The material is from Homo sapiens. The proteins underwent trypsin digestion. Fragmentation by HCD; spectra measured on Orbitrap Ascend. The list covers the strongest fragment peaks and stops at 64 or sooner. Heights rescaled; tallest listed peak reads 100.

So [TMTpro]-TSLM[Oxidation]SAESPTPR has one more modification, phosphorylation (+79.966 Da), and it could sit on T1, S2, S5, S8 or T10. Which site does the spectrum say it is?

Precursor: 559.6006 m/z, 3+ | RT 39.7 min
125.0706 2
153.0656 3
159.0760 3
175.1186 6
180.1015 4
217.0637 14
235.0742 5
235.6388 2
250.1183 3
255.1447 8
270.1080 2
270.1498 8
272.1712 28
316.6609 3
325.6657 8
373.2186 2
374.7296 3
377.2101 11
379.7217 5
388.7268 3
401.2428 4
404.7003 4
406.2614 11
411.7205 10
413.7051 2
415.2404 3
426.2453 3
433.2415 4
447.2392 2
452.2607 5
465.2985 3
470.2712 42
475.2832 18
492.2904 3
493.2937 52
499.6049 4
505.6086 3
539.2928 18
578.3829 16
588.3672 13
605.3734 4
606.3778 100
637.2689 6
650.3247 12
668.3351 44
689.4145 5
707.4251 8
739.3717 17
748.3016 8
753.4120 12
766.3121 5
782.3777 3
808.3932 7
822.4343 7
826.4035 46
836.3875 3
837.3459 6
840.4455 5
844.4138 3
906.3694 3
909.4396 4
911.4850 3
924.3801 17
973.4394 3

The modification resides on S8; written in full, [TMTpro]-TSLM[Oxidation]SAES[Phospho]PTPR. Placement on S8 fits y4++ at 235.6388, y3+ at 373.2186 and y4+ at 470.2712; placement on T10 does not. y5+ at 637.2689, y7+ at 837.3459 and b5+ at 840.4455 will fit S8 but will not fit S5. b2+ at 493.2937, b3+ at 606.3778 and y8+ at 924.3801 can be explained by S8 but not by S2.

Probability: 0.99
Identified fragments: 159.0760 [int SA], 175.1186 [y1+], 217.0637 [int M[Oxidation]S-H2O], 235.0742 [int M[Oxidation]S], 235.6388 [y4++], 255.1447 [y2-NH3+], 270.1498 [y5-H3PO4++], 272.1712 [y2+], 373.2186 [y3+], 406.2614 [b1+], 413.7051 [y8-H3PO4++], 452.2607 [y4-H2O+], 465.2985 [a2+], 470.2712 [y4+], 475.2832 [b2-H2O+], 493.2937 [b2+], 539.2928 [y5-H3PO4+], 578.3829 [a3+], 588.3672 [b3-H2O+], 606.3778 [b3+], 637.2689 [y5+], 668.3351 [y6-H3PO4+], 689.4145 [b4-CH4SO+], 739.3717 [y7-H3PO4+], 748.3016 [y6-H2O+], 753.4120 [b4+], 766.3121 [y6+], 822.4343 [b5-H2O+], 826.4035 [y8-H3PO4+], 837.3459 [y7+], 840.4455 [b5+], 906.3694 [y8-H2O+], 911.4850 [b6+], 924.3801 [y8+], 973.4394 [y9-H3PO4+]